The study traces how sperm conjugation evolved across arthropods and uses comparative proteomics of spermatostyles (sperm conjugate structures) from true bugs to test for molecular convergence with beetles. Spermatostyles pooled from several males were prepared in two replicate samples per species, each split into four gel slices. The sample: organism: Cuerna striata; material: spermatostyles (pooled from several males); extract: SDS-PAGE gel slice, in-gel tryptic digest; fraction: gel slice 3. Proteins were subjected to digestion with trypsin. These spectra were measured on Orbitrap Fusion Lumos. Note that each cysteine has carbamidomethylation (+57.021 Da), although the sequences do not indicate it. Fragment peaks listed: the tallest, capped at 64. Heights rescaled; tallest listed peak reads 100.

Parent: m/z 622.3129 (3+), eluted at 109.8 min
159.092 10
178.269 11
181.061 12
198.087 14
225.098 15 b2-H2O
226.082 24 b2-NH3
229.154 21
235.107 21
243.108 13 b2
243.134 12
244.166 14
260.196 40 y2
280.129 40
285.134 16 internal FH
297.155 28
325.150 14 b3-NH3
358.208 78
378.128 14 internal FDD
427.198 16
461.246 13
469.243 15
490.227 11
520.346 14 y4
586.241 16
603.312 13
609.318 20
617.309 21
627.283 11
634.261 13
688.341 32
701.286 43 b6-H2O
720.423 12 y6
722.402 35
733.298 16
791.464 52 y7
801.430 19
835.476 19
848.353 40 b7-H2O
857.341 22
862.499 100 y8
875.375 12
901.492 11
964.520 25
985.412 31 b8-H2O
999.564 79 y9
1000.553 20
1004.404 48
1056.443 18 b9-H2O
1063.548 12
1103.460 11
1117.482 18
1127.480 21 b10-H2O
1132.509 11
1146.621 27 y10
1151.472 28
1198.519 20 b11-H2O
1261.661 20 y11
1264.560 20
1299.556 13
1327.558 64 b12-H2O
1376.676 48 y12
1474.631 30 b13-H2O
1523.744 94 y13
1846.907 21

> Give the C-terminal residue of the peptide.
Lysine (K)

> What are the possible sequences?
QNVFDDFHAAAEFLIK (confidence 0.99)
Apparently also in the isolation window: QHVLMILEVLAMQPGGK, 3+, precursor 622.01. Ions: y4 358.21 | b5 609.32 | y6 617.31 | y7 688.34 | b6 722.40 | y8 801.43 | b7 835.48 | b8 964.52